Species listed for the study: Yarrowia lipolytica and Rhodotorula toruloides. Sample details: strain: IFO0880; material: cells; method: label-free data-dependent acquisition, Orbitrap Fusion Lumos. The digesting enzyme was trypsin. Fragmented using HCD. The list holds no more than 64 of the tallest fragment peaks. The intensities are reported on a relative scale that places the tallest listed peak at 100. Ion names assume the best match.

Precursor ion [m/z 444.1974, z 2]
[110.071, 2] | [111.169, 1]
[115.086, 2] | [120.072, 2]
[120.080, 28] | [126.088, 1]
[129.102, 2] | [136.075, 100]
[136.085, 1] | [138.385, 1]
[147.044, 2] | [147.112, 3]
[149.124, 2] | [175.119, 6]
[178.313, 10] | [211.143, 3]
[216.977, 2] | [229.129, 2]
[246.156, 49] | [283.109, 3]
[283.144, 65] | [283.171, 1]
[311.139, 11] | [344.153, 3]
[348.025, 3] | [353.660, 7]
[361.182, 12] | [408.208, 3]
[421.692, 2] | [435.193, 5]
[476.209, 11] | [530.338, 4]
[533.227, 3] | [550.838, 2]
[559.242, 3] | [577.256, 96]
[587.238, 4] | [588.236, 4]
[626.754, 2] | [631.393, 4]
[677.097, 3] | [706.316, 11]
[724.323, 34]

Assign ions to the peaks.
120.08 [Imm-F] | 136.08 [Imm-Y] | 175.12 [y1] | 229.13 [y2-NH3] | 246.16 [y2] | 283.14 [a2] | 311.14 [b2] | 344.15 [y3-NH3] | 353.66 [y6-H2O 2+] | 361.18 [y3] | 435.19 [precursor-H2O 2+] | 476.21 [y4] | 559.24 [y5-H2O] | 577.26 [y5] | 706.32 [y6-H2O] | 724.32 [y6]

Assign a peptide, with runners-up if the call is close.
YFTDDAR
Probability correct: 0.99